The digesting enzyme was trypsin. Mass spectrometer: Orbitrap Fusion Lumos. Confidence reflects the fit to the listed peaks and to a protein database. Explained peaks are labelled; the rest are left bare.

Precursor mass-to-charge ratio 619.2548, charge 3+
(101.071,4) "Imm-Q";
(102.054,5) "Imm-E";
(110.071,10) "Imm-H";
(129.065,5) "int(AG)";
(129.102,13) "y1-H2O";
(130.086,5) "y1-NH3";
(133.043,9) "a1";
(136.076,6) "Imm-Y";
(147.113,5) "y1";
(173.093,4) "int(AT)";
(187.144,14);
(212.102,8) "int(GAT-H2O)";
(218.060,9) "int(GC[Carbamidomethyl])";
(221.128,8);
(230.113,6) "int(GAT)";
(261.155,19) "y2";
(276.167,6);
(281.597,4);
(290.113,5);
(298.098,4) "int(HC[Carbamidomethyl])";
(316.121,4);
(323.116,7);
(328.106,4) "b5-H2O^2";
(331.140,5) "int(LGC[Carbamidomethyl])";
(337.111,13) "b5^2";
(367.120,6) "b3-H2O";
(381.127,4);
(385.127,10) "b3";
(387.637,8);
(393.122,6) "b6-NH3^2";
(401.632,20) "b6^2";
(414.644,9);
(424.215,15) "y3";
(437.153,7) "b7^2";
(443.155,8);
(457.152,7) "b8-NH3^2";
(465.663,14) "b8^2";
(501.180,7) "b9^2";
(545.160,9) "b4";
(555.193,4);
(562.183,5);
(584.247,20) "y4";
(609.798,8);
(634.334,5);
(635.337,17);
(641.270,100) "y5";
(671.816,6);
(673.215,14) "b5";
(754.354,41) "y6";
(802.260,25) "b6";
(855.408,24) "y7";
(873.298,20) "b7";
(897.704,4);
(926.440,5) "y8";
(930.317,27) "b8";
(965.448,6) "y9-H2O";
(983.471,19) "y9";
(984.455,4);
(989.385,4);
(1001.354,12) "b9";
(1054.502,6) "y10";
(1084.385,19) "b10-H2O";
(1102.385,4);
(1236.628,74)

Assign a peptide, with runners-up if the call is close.
C[Carbamidomethyl]SHC[Carbamidomethyl]QEAGATLGC[Carbamidomethyl]YNK
Assignment confidence: secure